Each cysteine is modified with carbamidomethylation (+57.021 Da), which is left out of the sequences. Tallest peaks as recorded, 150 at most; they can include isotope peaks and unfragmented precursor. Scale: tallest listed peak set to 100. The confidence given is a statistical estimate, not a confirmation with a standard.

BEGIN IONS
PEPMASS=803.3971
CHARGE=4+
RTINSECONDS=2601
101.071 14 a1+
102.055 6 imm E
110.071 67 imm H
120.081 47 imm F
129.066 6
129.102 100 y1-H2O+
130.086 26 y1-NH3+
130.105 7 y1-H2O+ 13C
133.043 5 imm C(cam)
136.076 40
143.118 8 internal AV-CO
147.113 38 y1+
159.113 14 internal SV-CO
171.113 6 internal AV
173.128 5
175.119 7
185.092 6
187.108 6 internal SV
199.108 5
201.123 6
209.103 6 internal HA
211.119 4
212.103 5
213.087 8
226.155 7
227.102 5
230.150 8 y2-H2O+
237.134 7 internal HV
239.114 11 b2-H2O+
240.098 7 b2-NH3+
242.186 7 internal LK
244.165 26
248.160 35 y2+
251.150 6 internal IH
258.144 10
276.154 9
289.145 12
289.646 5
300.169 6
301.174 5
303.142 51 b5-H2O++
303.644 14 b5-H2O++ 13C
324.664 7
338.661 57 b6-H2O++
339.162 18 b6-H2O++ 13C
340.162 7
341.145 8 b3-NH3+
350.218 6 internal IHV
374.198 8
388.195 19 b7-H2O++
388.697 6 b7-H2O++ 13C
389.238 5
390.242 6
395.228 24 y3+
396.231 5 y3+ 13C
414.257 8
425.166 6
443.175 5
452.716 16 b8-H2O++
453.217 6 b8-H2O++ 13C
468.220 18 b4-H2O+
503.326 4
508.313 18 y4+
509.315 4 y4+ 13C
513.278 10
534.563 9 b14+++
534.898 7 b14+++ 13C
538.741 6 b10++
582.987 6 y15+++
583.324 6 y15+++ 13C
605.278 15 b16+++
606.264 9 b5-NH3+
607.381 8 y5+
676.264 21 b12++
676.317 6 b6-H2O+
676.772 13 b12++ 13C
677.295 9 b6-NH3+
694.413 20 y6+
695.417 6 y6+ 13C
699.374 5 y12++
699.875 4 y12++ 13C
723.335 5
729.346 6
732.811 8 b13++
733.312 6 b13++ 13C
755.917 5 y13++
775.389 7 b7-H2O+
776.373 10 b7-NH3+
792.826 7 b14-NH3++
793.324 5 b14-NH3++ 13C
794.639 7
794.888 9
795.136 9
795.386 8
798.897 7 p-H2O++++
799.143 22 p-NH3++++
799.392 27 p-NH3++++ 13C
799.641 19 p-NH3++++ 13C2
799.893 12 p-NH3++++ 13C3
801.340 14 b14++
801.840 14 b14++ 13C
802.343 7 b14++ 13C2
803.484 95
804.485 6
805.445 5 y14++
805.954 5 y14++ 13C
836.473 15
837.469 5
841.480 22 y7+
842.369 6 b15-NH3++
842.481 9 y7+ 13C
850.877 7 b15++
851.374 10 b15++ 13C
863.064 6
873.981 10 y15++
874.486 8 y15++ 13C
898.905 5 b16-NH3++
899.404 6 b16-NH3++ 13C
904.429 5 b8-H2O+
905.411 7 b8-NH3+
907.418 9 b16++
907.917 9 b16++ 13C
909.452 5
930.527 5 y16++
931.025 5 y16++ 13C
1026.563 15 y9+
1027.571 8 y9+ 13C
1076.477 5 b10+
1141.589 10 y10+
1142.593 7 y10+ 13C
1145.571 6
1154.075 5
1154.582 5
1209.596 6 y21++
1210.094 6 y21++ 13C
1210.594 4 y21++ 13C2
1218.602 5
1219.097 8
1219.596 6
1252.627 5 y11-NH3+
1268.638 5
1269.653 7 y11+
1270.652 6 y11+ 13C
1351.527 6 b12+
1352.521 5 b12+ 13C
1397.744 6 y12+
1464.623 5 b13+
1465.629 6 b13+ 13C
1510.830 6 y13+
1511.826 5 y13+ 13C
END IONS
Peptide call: QQTQHAVEGD[Dehydrated]CDIHVLKQDGQFSVLFTK, tentative, 40% / QQTQHAVE[Dehydrated]GDCDIHVLKQDGQFSVLFTK, doubtful, 30% / QQTQHAVEGDCD[Dehydrated]IHVLKQDGQFSVLFTK, doubtful, 10%
The site of the modification is ambiguous.
Measured neutral mass: 3209.559 Da

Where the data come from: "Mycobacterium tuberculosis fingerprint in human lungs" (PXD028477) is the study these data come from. The study's record names Homo sapiens and Mycobacterium tuberculosis H37Rv. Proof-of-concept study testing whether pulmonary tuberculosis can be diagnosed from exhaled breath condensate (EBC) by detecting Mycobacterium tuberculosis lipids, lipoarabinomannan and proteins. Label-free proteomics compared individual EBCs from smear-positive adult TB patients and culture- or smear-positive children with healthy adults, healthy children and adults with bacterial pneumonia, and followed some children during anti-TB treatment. Proteins were subjected to digestion with trypsin. Source instrument: Q Exactive HF-X.